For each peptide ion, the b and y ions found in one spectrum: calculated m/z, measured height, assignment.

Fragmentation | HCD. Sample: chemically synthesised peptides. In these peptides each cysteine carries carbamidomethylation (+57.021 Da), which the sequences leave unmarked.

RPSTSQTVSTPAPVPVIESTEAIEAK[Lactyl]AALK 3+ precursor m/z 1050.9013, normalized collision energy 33
147.1128  0.23 y1
260.1969  0.19 y2
331.2340  0.13 y3
402.2711  0.29 y4
655.8386  0.23 b13++
673.4243  0.24 y6
802.4669  0.40 y7
857.4476  0.29 b8
871.4827  0.51 y16++
915.5510  0.17 y8
944.4796  0.17 b9
986.5881  0.33 y9
1045.5272  0.45 b10
1115.6306  0.31 y10
1213.6172  0.84 b12
1216.6783  0.17 y11
1303.7103  0.25 y12
1409.7383  1.00 b14
1410.7349  0.71 b27++
1432.7529  0.33 y13
1545.8370  0.25 y14
1741.9583  0.30 y16

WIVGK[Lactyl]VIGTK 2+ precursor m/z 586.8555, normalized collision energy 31
147.1128  0.32 y1
248.1605  0.05 y2
300.1707  0.61 b2
305.1819  0.22 y3
387.7396  0.01 y7++
399.2391  0.05 b3
418.2660  0.18 y4
437.2738  0.04 y8++
517.3344  0.21 y5
656.3766  0.03 b5
717.4505  0.08 y6
774.4720  0.59 y7
873.5404  1.00 y8
925.5505  0.03 b8
986.6245  0.20 y9

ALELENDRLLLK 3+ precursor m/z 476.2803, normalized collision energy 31
147.1128  0.38 y1
185.1284  0.36 b2
187.1441  0.01 y3++
260.1969  0.25 y2
314.1711  0.06 b3
321.7367  0.01 y5++
373.2809  0.03 y3
436.2716  0.06 y7++
486.3650  0.01 y4
500.7929  0.09 y8++
557.3350  0.29 y9++
621.8563  1.00 y10++
642.4661  0.03 y5
678.3983  0.12 y11++
757.4930  0.01 y6
871.5359  0.04 y7
941.4687  0.01 b8
1000.5786  0.04 y8
1113.6626  0.01 y9

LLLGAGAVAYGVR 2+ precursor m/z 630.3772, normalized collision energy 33
175.1190  0.25 y1
227.1754  0.48 b2
331.2088  0.05 y3
340.2595  0.02 b3
494.2722  0.06 y4
565.3093  0.27 y5
664.3777  0.21 y6
735.4148  0.12 y7
792.4363  0.61 y8
863.4734  0.22 y9
920.4948  1.00 y10
1033.5789  0.66 y11

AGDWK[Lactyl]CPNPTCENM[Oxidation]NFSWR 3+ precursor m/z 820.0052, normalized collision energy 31
129.0659  0.10 b2
175.1190  0.91 y1
244.0928  0.66 b3
298.1530  0.16 y4++
430.1721  0.41 b4
448.2303  1.00 y3
485.7136  0.03 y7++
550.2349  0.08 y8++
595.2987  0.51 y4
630.2882  0.83 b5
709.3416  0.66 y5
856.3770  0.38 y6
875.3369  0.02 b14++
970.4200  0.44 y7
1099.4625  0.33 y8

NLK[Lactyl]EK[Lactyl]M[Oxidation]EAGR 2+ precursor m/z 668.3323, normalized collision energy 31
175.1190  0.51 y1
228.1343  0.40 b2
232.1404  0.33 y2
290.1314  0.05 y5++
303.1775  0.17 y3
428.2504  0.32 b3
432.2201  0.22 y4
554.7688  0.30 y8++
557.2930  0.08 b4
579.2555  0.18 y5
611.3108  0.22 y9++
757.4091  0.02 b5
779.3716  0.41 y6
908.4142  1.00 y7
1108.5303  0.39 y8

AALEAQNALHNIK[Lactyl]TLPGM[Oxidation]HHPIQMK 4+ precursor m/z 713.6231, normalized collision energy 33
143.0815  0.61 b2
147.1128  0.30 y1
256.1656  0.49 b3
278.1533  0.20 y2
385.2082  0.23 b4
406.2119  0.26 y3
596.2917  1.00 y10++
616.3487  0.91 y5
652.8337  0.17 y11++
657.3415  0.17 y16+++
703.3576  0.17 y12++
753.4076  0.16 y6
803.4156  0.32 y13++
823.0947  0.34 y21+++
866.1089  0.24 y22+++
890.4665  0.16 y7
916.9791  0.27 y15++
985.5086  0.20 y16++
1191.5762  0.91 y10
1405.7079  0.18 y12

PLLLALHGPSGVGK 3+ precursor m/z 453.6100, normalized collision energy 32
147.1128  0.40 y1
204.1343  0.52 y2
211.1441  0.88 b2
324.2282  0.28 b3
360.2242  0.10 y4
369.6983  0.64 y8++
379.7498  0.10 b7++
408.2605  0.05 b8++
426.2403  0.18 y9++
437.3122  0.07 b4
447.2562  0.08 y5
456.7869  0.01 b9++
461.7589  0.26 y10++
500.3029  0.04 b10++
508.3493  0.35 b5
518.3009  0.35 y11++
528.8137  0.02 b11++
544.3090  0.41 y6
574.8430  1.00 y12++
601.3304  0.99 y7
621.4334  0.08 b6
631.3850  0.49 y13++
738.3893  0.63 y8
815.5138  0.02 b8
851.4734  0.16 y9
922.5105  0.32 y10
1035.5946  0.08 y11
1056.6200  0.06 b11

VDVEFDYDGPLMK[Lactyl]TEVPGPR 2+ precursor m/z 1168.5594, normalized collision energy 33
175.1190  0.08 y1
215.1026  0.25 b2
272.1717  0.07 y2
314.1711  0.19 b3
329.1932  0.06 y3
426.2459  1.00 y4
443.2137  0.13 b4
525.3143  0.29 y5
590.2820  0.04 b5
654.3569  0.09 y6
705.3090  0.05 b6
755.4046  0.32 y7
955.5207  0.36 y8
1086.5612  0.16 y9
1296.6980  0.26 y11
1353.7195  0.49 y12
1468.7465  0.20 y13
1631.8098  0.08 y14
1746.8367  0.09 y15

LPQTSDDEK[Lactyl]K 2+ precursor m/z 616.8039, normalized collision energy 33
147.1128  0.14 y1
211.1441  0.11 b2
339.2027  0.05 b3
347.2289  0.31 y2
397.1823  0.02 y6++
440.2504  0.03 b4
447.7062  0.01 y7++
476.2715  0.11 y3
511.7355  0.02 y8++
543.7511  0.01 b9++
560.2618  1.00 y9++
591.2985  0.13 y4
642.3093  0.02 b6
706.3254  0.10 y5
757.3363  0.02 b7
793.3574  0.30 y6
886.3788  0.03 b8
894.4051  0.79 y7
1022.4637  0.26 y8
1086.4950  0.01 b9
1119.5165  0.13 y9

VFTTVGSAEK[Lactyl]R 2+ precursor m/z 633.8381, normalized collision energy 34
175.1190  0.12 y1
247.1441  0.27 b2
331.6770  0.01 y5++
348.1918  0.05 b3
375.2350  0.15 y2
409.7220  0.01 y7++
449.2395  0.02 b4
504.2776  0.04 y3
575.3148  0.09 y4
662.3468  0.15 y5
719.3682  1.00 y6
818.4366  0.36 y7
919.4843  0.30 y8
1020.5320  0.43 y9
1167.6005  0.03 y10

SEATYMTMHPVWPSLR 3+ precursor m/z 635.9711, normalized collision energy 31
175.1190  0.43 y1
217.0819  1.00 b2
236.6475  0.01 y4++
288.1190  0.21 b3
288.2030  0.07 y2
329.6872  0.01 y5++
375.2350  0.03 y3
427.7478  0.06 y7++
472.2878  0.26 y4
496.2773  0.23 y8++
561.7975  0.08 y9++
612.3214  0.13 y10++
658.3671  0.15 y5
677.8416  0.18 y11++
717.8127  0.01 b12++
757.4355  0.06 y6
759.3732  0.21 y12++
809.8971  0.09 y13++
845.4156  0.23 y14++
854.4883  0.81 y7
866.3971  0.01 b15++
915.3586  0.01 b8
991.5472  0.22 y8
1122.5876  0.07 y9
1223.6354  0.08 y10
1354.6759  0.02 y11

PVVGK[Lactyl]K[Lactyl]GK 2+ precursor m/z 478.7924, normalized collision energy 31
147.1128  0.07 y1
197.1284  0.69 b2
204.1343  0.07 y2
296.1969  0.07 b3
331.1976  0.01 y5++
353.2183  0.01 b4
380.7318  0.02 y6++
404.2504  0.13 y3
405.7396  0.01 b7++
430.2660  0.03 y7++
553.3344  0.02 b5
604.3665  0.06 y4
661.3879  0.44 y5
753.4505  0.01 b6
760.4564  1.00 y6
810.4720  0.01 b7
859.5247  0.21 y7